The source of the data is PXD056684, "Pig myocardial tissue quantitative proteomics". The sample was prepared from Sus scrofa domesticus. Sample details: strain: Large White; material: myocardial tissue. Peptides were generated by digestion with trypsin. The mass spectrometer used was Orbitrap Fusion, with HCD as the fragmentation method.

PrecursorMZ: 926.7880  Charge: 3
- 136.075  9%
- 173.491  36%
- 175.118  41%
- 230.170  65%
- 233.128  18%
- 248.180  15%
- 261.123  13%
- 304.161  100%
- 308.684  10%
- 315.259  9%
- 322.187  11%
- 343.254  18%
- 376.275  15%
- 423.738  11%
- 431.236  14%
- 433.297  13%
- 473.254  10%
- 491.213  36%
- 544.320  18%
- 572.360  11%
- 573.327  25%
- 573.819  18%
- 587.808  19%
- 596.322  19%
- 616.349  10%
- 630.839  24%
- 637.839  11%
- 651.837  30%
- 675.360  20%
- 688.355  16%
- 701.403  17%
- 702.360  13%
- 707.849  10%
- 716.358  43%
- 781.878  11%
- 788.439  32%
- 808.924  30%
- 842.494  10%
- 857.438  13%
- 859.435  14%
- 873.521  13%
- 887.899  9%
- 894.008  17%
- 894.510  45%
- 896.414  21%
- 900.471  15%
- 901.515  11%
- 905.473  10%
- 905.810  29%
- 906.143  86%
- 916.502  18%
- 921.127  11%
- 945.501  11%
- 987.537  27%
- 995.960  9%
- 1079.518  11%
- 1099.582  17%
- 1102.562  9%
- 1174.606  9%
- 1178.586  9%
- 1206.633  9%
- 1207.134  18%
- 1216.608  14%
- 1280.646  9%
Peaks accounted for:
y(1) +R	175.118
y(3) +QQ	431.236
y(4) +L	544.320
y(5) +M	675.360
y(6) +L	788.439
y(7) +Q	916.502
y(8) +A	987.537
y(9) +D	1102.562
y(10) +N	1216.608
b(6)	945.501
b(6)^2+	473.254
b(8) +TQ	1174.606
b(8)^2+	587.808
b(9)^2+ +Q	651.837
b(10)^2+ +E	716.358
b(11)^2+ +M	781.878
b(13)^2+ +ND	896.414
b(15)^2+ +AQ	995.960
b(5)-NH3	857.438
b(10)-NH3^2+	707.849
b(13)-NH3^2+	887.899
intact tag	230.170
Top hit: [TMT6plex]-EREMVATQQEMNDAQLMLQQR (confidence 99%)
Modified residues: a TMT 6/10/11-plex tag on the N-terminus
Elemental formula: C110[13C]4H193N34[15N]O39S3
Theoretical neutral mass: 2777.3462 Da
Precursor error: -1.4 ppm
Share of listed intensity explained: 35%
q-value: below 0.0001
Neutral mass: 2777.342 Da